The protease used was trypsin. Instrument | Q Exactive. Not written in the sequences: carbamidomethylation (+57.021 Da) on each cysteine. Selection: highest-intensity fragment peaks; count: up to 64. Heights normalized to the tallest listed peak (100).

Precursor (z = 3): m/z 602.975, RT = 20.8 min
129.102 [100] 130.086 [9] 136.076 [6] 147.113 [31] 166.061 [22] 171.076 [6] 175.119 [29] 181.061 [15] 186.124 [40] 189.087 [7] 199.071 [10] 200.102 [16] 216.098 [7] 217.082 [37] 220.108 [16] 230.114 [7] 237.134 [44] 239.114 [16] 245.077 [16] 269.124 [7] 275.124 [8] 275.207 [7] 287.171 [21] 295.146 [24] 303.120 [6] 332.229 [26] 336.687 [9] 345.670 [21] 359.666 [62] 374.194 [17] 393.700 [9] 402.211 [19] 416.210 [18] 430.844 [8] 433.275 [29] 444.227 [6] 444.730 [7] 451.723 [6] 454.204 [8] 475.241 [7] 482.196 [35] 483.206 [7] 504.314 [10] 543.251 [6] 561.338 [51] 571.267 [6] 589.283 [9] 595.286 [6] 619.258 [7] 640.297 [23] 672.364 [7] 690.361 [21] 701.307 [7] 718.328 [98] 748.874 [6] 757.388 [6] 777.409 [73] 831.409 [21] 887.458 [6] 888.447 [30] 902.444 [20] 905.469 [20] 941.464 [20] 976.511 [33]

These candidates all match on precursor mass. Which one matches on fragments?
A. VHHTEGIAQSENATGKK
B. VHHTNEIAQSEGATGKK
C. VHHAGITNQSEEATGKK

(B)
Matched b and y fragment ions: 9 for A, 20 for B and 7 for C.

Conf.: near certain
Annotation:
- 129.102: y1-H2O
- 130.086: y1-NH3
- 147.113: y1
- 186.124: GK internal
- 189.087: SE-CO internal
- 199.071: SE-H2O internal
- 200.102: AQ internal
- 216.098: TN internal
- 217.082: SE internal
- 230.114: GAT internal
- 237.134: b2
- 239.114: HT internal
- 275.124: HH internal
- 275.207: y2
- 287.171: TGK internal
- 295.146: b5 2+
- 332.229: y3
- 336.687: y7-H2O 2+
- 359.666: b6 2+
- 374.194: b3
- 416.210: b7 2+
- 433.275: y4
- 444.227: y9-H2O 2+
- 444.730: y9-NH3 2+
- 451.723: b8 2+
- 475.241: b4
- 482.196: HTNE internal
- 504.314: y5
- 561.338: y6
- 571.267: b5-H2O
- 589.283: b5
- 672.364: y7-H2O
- 701.307: b6-NH3
- 718.328: b6
- 777.409: y8
- 831.409: b7
- 887.458: y9-H2O
- 888.447: y9-NH3
- 902.444: b8
- 905.469: y9
- 976.511: y10